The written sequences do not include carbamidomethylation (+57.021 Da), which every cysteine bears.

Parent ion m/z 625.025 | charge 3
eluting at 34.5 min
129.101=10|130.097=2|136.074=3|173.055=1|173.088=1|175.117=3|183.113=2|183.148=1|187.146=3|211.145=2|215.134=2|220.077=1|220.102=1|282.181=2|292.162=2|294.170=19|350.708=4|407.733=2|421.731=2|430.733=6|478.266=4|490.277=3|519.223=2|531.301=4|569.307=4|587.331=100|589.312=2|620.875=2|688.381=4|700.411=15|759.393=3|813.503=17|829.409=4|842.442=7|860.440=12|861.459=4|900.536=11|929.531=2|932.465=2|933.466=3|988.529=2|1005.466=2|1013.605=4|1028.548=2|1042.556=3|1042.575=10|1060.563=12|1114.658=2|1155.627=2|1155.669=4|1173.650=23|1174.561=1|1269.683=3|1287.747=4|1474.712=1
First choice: KYPEGLATLSLLPLAMR
Match probability: 0.99
Mods: none
Calculated mass: 1872.0543 Da
Bonds covered: 9 of 16
Residues the ladder does not order: K1-Y2, P3-A7, L14-M16
Ions assigned: 587.331 [y5], 1173.650 [b11], 294.170 [y5 2+], 813.503 [y7], 700.411 [y6], 1060.563 [b10], 860.440 [b8], 900.536 [y8], 842.442 [b8-H2O], 430.733 [b8 2+], 350.708 [y6 2+], 478.266 [b9-H2O 2+], 1013.605 [y9], 136.074 [immonium Y], 175.117 [y1], 1042.556 [b10-H2O], 1269.683 [b12-NH3], 759.393 [b7], 490.277 [y4], 1155.627 [b11-H2O], 211.145 [int LP], 282.181 [int PLA], 292.162 [b2], 421.731 [b8-H2O 2+], 1114.658 [y10], 183.148 [int LP-CO]

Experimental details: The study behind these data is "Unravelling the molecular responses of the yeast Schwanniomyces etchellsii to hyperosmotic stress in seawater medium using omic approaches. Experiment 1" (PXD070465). Recorded for this sample: organism: Schwanniomyces etchellsii; strain: CECT 11406; material: yeast cells. Proteins were subjected to digestion with trypsin. Run on TripleTOF 6600+.